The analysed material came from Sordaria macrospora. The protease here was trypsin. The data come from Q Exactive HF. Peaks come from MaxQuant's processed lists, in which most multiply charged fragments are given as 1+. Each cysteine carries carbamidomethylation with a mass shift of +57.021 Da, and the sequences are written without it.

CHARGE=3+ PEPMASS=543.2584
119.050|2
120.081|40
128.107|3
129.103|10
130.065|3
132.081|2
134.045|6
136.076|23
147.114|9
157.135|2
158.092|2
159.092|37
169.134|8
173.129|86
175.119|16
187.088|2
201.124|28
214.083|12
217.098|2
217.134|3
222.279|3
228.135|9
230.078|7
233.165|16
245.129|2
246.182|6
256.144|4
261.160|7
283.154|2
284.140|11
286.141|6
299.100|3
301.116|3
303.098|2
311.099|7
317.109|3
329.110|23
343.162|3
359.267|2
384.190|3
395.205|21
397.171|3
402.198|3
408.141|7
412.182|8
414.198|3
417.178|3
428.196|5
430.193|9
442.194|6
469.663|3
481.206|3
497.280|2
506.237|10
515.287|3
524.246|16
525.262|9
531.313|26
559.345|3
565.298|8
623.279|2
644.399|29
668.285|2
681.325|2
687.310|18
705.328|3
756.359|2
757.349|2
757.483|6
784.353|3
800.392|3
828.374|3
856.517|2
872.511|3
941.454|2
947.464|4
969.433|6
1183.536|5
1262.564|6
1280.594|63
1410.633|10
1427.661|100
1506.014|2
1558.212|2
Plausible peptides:
* TVFPVDFIYEGYR plus a sodium ion in place of a proton (+21.982 Da), site not determined: 0.90
From protein: Biotin carboxylase (SMACR_09567, A0A8S8ZG96); Residues: 609-621; Species: Sordaria macrospora; Measured neutral mass: 1626.753 Da
Fragment assignments:
120.08	immonium F
136.08	immonium Y
158.09	y1-17
173.13	a2
175.12	y1
201.12	b2
217.13	internal FP-28
233.17	internal FI-28
245.13	internal FP
261.16	internal FI
395.21	y3
481.21	internal FPVD[+21.9819]
506.24	y4-18
524.25	y4
681.33	b6
687.31	y5
705.33	y11-18^2+
757.35	internal PVD[+21.9819]FIY
800.39	y6
947.46	y7
1183.54	y9
1280.59	y10
1410.63	y11-17
1427.66	y11